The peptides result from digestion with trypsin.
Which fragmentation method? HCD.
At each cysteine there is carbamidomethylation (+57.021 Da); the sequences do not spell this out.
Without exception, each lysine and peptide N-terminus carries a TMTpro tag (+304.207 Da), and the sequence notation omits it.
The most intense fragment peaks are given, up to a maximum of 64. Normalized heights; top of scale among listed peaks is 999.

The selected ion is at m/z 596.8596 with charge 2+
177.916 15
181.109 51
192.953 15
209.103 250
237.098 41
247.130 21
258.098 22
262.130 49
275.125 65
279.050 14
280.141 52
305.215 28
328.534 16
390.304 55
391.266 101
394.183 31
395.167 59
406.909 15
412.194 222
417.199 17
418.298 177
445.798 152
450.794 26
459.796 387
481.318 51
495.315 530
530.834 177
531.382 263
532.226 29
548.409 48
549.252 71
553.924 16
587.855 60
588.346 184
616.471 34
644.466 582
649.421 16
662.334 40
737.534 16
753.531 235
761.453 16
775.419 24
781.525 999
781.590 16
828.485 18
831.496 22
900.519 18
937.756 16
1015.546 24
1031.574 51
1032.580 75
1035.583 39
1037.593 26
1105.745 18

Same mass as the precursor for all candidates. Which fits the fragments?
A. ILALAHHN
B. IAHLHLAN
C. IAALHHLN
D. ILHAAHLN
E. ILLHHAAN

E fits best. b and y ions with a match: 5 for A, 4 for B, 3 for C, 5 for D and 12 for E.

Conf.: 0.99
What each peak is: 781.525 b4+, 644.466 b3+, 495.315 b6++, 459.796 b5++, 531.382 b2+, 209.103 int HA, 753.531 a4+, 412.194 y4+, 588.346 precursor-NH3++, 418.298 b1+, 530.834 b7++, 391.266 b4++, 549.252 y5+, 275.125 int HH, 587.855 precursor-H2O++, 395.167 y4-NH3+, 390.304 a1+, 280.141 int HAA, 181.109 int HA-CO, 662.334 y6+, 616.471 a3+, 394.183 y4-H2O+, 532.226 y5-NH3+, 305.215 whole tag, 450.794 b5-H2O++, 775.419 y7+, 247.130 int HH-CO, 417.199 int HHAA